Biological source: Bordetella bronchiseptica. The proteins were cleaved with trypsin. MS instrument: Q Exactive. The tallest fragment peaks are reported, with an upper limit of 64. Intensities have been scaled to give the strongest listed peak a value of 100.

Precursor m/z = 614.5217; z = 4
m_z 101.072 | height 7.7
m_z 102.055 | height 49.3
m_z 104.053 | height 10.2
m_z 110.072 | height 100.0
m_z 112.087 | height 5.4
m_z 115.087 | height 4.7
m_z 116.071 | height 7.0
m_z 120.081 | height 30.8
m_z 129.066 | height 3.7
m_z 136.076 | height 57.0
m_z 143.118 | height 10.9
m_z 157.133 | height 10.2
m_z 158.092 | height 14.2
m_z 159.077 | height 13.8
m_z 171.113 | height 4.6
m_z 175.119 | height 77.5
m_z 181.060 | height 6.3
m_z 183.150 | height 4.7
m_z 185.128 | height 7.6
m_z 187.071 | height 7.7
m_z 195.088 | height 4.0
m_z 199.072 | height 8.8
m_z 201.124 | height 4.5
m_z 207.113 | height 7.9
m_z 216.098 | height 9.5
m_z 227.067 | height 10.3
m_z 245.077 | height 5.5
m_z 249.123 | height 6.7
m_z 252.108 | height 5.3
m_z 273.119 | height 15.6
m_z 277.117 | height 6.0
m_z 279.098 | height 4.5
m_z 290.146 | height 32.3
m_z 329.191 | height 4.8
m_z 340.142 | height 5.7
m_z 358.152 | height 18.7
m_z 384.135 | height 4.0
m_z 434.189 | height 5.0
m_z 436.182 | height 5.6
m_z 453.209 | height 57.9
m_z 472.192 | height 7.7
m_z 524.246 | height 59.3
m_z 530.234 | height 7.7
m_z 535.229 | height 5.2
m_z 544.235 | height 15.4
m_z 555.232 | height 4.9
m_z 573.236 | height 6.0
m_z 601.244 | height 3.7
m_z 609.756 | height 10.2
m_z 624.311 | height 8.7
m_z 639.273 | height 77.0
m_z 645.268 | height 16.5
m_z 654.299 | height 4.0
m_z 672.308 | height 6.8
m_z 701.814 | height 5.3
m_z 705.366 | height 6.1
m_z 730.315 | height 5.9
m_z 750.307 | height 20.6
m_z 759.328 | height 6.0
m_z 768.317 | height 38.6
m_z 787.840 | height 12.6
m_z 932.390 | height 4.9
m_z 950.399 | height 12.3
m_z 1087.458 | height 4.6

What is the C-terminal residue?
It is arginine (R).

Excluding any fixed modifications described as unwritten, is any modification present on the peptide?
None to report.

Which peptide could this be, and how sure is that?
{"YGHNTVYDHMALDGLEDAYDR": 0.99}

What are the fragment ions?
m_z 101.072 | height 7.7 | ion unknown
m_z 102.055 | height 49.3 | ion imm E
m_z 104.053 | height 10.2 | ion imm M
m_z 110.072 | height 100.0 | ion imm H
m_z 112.087 | height 5.4 | ion imm R-NH3
m_z 115.087 | height 4.7 | ion unknown
m_z 116.071 | height 7.0 | ion unknown
m_z 120.081 | height 30.8 | ion unknown
m_z 129.066 | height 3.7 | ion unknown
m_z 136.076 | height 57.0 | ion imm Y
m_z 143.118 | height 10.9 | ion int. GL-CO
m_z 157.133 | height 10.2 | ion int. AL-CO
m_z 158.092 | height 14.2 | ion y1-NH3
m_z 159.077 | height 13.8 | ion int. DA-CO
m_z 171.113 | height 4.6 | ion int. GL
m_z 175.119 | height 77.5 | ion y1
m_z 181.060 | height 6.3 | ion unknown
m_z 183.150 | height 4.7 | ion unknown
m_z 185.128 | height 7.6 | ion int. AL
m_z 187.071 | height 7.7 | ion int. DA
m_z 195.088 | height 4.0 | ion int. GH
m_z 199.072 | height 8.8 | ion unknown
m_z 201.124 | height 4.5 | ion int. TV
m_z 207.113 | height 7.9 | ion unknown
m_z 216.098 | height 9.5 | ion int. NT
m_z 227.067 | height 10.3 | ion int. ED-H2O
m_z 245.077 | height 5.5 | ion int. ED
m_z 249.123 | height 6.7 | ion unknown
m_z 252.108 | height 5.3 | ion int. HN
m_z 273.119 | height 15.6 | ion y2-NH3
m_z 277.117 | height 6.0 | ion unknown
m_z 279.098 | height 4.5 | ion int. YD
m_z 290.146 | height 32.3 | ion y2
m_z 329.191 | height 4.8 | ion unknown
m_z 340.142 | height 5.7 | ion b3-H2O
m_z 358.152 | height 18.7 | ion b3
m_z 384.135 | height 4.0 | ion int. DHM
m_z 434.189 | height 5.0 | ion unknown
m_z 436.182 | height 5.6 | ion y3-NH3
m_z 453.209 | height 57.9 | ion y3
m_z 472.192 | height 7.7 | ion b4
m_z 524.246 | height 59.3 | ion y4
m_z 530.234 | height 7.7 | ion unknown
m_z 535.229 | height 5.2 | ion b9-H2O(2+)
m_z 544.235 | height 15.4 | ion b9(2+)
m_z 555.232 | height 4.9 | ion b5-H2O
m_z 573.236 | height 6.0 | ion b5
m_z 601.244 | height 3.7 | ion b10-NH3(2+)
m_z 609.756 | height 10.2 | ion b10(2+)
m_z 624.311 | height 8.7 | ion unknown
m_z 639.273 | height 77.0 | ion y5
m_z 645.268 | height 16.5 | ion b11(2+)
m_z 654.299 | height 4.0 | ion b6-H2O
m_z 672.308 | height 6.8 | ion b6
m_z 701.814 | height 5.3 | ion b12(2+)
m_z 705.366 | height 6.1 | ion unknown
m_z 730.315 | height 5.9 | ion unknown
m_z 750.307 | height 20.6 | ion y6-H2O
m_z 759.328 | height 6.0 | ion b13(2+)
m_z 768.317 | height 38.6 | ion y6
m_z 787.840 | height 12.6 | ion b14(2+)
m_z 932.390 | height 4.9 | ion b8-H2O
m_z 950.399 | height 12.3 | ion b8
m_z 1087.458 | height 4.6 | ion b9

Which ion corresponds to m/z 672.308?
The peak at m/z 672.308 is assigned to b6, which represents the first 6 residues (YGHNTV), charge 1+.

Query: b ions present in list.
b3, b4, b5, b6, b8, b9, b10, b11, b12, b13 and b14.